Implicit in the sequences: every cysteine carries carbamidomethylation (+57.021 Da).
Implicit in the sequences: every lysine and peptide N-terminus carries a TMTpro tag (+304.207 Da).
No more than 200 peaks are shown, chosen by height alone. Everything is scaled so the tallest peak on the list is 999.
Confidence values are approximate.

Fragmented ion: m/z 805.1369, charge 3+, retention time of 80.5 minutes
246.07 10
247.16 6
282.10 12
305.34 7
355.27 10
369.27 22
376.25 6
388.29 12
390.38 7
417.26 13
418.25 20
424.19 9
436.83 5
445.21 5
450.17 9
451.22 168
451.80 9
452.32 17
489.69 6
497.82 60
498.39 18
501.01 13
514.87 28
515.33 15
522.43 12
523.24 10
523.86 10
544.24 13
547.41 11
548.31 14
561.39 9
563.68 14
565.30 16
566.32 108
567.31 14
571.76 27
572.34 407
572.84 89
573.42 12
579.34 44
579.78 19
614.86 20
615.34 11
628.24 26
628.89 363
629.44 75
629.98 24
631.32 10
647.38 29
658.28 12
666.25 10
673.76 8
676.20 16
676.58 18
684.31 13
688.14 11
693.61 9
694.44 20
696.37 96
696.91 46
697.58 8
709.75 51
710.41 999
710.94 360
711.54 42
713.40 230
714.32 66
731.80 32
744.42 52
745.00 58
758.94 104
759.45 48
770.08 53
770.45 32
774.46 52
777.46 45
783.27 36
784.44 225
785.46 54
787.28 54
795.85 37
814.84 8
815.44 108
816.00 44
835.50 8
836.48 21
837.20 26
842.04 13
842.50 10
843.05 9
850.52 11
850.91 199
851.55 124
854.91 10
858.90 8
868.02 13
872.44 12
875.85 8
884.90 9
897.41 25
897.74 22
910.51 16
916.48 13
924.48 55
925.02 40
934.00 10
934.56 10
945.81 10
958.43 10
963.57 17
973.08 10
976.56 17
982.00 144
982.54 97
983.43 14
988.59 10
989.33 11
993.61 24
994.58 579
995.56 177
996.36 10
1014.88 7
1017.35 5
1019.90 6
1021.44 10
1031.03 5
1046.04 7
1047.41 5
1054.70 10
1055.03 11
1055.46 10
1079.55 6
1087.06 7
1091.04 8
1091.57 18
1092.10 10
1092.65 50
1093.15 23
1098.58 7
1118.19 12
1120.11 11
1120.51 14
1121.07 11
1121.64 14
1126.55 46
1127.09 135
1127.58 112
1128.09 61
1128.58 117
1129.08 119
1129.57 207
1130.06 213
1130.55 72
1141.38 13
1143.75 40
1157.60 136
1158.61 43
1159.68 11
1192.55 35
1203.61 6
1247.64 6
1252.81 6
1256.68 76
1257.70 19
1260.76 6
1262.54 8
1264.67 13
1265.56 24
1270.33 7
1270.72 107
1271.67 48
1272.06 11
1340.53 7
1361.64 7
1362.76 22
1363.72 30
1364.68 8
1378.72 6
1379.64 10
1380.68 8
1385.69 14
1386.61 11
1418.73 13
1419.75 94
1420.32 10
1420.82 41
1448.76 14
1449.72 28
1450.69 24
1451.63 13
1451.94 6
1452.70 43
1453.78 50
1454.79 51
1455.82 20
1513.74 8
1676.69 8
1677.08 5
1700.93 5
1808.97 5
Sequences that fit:
* KYQDIYPIAFDK, 99%
Mods: only the fixed ones | Backbone bonds with an ion: 10 of 11 | Protein match: Alpha-1,4-glucan:maltose-1-phosphate maltosyltransferase (glgE, A0A291QGE6) | Species: Streptomyces formicae | Residues the ladder does not order: Y2-Q3
Fragment assignments: b6++ (710.41); y6 (994.58); b4++ (572.34); b5++ (628.89); y3 (713.40); y4 (784.44); b9++ (850.91); y6 iso1 (995.56); y1 (451.22); b11++ (982.00); y7 (1157.60); b8++ (815.44); y2 (566.32); y8 (1270.72); b7++ (758.94); y3-NH3 (696.37); b6 (1419.75); b5 (1256.68); y3 iso1 (714.32); y6++ (497.82); b10++ (924.48); y4 iso1 (785.46); y8 iso1 (1271.67); b4-NH3 (1126.55); y7++ (579.34); y7 iso1 (1158.61); b4 (1143.75); b3++ (514.87); y5 (897.41); b1++ (369.27); b5 iso1 (1257.70); y2 iso1 (567.31)

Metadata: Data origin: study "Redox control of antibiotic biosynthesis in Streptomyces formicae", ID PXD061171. Species of origin: Streptomyces formicae. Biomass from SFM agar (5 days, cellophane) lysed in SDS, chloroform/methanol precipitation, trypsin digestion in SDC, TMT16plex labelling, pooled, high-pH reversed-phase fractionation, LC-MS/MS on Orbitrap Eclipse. Recorded for this sample: material: whole-cell biomass; medium: SFM agar; time: 5 days growth. Proteolysis: trypsin. Note that the data were acquired on Orbitrap Eclipse with CID fragmentation. Fragment masses are of low resolution, good to about 0.5 m/z.